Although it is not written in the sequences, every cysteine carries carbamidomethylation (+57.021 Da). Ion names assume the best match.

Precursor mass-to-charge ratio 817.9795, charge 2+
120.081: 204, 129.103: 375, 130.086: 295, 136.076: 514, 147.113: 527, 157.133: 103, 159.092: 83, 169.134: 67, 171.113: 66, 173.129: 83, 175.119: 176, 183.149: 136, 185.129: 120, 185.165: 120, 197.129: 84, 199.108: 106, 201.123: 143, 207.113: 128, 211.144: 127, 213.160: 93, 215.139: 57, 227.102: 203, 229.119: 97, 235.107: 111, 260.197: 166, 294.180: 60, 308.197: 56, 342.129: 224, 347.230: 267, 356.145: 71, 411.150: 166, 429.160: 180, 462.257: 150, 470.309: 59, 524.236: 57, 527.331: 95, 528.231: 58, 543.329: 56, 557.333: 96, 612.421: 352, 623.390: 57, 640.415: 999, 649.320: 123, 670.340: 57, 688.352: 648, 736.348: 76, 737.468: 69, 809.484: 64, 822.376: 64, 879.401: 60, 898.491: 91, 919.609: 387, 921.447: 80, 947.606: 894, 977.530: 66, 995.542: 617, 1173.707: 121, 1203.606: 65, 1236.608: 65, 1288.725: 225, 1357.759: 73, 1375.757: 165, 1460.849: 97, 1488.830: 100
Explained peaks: 640.42 b6+, 947.61 b9+, 688.35 y6+, 995.54 y9+, 147.11 y1+, 919.61 a9+, 129.10 y1-H2O+, 612.42 a6+, 130.09 y1-NH3+, 347.23 y3+, 1288.73 b12+, 342.13 internal PED, 227.10 internal PE, 429.16 internal PEDS, 260.20 y2+, 1375.76 b13+, 462.26 y4+, 201.12 internal SI, 183.15 internal LP-CO, 211.14 internal LP, 649.32 internal PPLPED, 1173.71 b11+, 199.11 internal PE-CO, 1460.85 y14-H2O+, 527.33 b5+, 898.49 y8+, 173.13 internal SI-CO, 1357.76 b13-H2O+, 737.47 b7+, 171.11 internal LG, 977.53 y9-H2O+, 470.31 b4+, 623.39 b6-NH3+, 670.34 y6-H2O+, 308.20 internal LPP
Best candidate: RSILGLPPLPEDSIK (firm, 99%)
Mods: none
Calculated mass: 1633.9403 Da
Bonds covered: 9 of 14
Precursor neutral mass: 1633.944 Da
Order taken from the database: R1-L4, P8-L9, P10-E11

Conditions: The sample is from Homo sapiens. Experimental condition: material: cell line; strain: OVCAR5. Digestion: trypsin. Fragmentation technique: HCD.